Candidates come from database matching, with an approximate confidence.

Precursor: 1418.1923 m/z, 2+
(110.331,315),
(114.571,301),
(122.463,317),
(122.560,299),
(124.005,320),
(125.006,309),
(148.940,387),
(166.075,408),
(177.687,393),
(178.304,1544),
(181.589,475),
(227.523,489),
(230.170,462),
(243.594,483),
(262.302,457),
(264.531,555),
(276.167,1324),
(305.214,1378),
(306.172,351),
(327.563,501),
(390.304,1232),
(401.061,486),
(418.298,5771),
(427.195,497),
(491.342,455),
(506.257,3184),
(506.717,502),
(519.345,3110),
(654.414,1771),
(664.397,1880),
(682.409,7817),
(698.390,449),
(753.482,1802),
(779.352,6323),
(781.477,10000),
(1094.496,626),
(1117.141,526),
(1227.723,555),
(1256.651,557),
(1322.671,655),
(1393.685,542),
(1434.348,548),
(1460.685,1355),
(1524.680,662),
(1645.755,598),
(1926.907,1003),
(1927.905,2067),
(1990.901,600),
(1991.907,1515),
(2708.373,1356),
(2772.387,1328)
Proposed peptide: [TMTpro]-ITYVPM[Oxidation]TGGAPSM[Oxidation]VTVDGTDTETR
Confidence: 90%
Modified residues: a TMTpro tag on the N-terminus, oxidation on M6 and oxidation on M13
Monoisotopic mass: 2834.3639 Da
Matched intensity: 70%
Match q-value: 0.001
Observed mass: 2834.370 Da
Order not shown by the fragments: P5-A10, P11-V14, T15-D17, G18-D20, T21-E22, T23-R24
Ions assigned: 781.477: b4; 682.409: b3; 779.352: y7; 418.298: b1; 506.257: y4; 519.345: b2; 664.397: b3-H2O; 753.482: a4; 654.414: a3; 305.214: whole tag; 1460.685: y14-CH4SO; 276.167: y2; 390.304: a1; 1524.680: y14; 1094.496: y10; 1990.901: y20-CH4SO; 1645.755: y17-CH4SO

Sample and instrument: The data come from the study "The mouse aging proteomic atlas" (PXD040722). This one is from Mus musculus. The sample: strain: C57BL/6J; genotype: wild type; mixed in run: ages 6, 15, 24 and 30 months. Cleaved with trypsin. The experiment used Orbitrap Fusion Lumos as its mass spectrometer.